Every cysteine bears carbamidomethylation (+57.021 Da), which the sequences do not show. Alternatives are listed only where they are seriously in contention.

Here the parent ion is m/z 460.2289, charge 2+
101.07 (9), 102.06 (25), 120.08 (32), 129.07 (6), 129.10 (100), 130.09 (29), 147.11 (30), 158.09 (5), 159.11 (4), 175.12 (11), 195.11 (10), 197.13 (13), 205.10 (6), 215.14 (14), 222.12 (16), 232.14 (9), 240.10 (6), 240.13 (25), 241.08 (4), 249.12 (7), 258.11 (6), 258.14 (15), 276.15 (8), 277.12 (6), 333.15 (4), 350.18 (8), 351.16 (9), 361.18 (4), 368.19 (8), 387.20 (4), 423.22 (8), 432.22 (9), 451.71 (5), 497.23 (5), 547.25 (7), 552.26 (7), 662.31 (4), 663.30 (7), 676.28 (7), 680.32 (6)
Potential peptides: {"(pyro)-QKQEFEK": "confident, 99%"}
Chemical formula: C41H62N10O14; Calculated mass: 918.4447 Da; Precursor error: -1.6 ppm; Backbone bonds with an ion: 5 of 6; From protein: BMA-MYO-3 (Bma-myo-3, A0A1P6BIP7); Location: 1255-1261; Precursor neutral mass: 918.443 Da
Explained peaks: 101.07 [Q immonium]; 102.06 [E immonium]; 120.08 [F immonium]; 129.10 [y1-H2O]; 130.09 [y1-NH3]; 147.11 [y1]; 222.12 [b2-H2O]; 240.10 [int QE-H2O]; 240.13 [b2]; 249.12 [b4^2+]; 258.11 [int QE]; 258.14 [y2-H2O]; 276.15 [y2]; 277.12 [int EF]; 350.18 [b3-H2O]; 351.16 [b3-NH3]; 368.19 [b3]; 423.22 [y3]; 451.71 [parent-NH3^2+]; 497.23 [b4]; 552.26 [y4]; 662.31 [y5-H2O]; 663.30 [y5-NH3]; 680.32 [y5]
Apparently also in the isolation window: ELEDAEGR, charge 2, m/z 459.71; its peaks: 175.12 [y1]; 232.14 [y2]; 361.18 [y3]; 432.22 [y4]; 547.25 [y5]; 676.28 [y6]

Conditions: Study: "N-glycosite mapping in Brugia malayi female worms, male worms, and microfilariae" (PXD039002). The biological material was derived from Brugia malayi. The sample: material: whole worms; time: adult male; treatment: PNGase F deglycosylation in 18O water; extract: total tryptic peptides (no enrichment). Proteolysis: trypsin. Analysis was carried out on Q Exactive.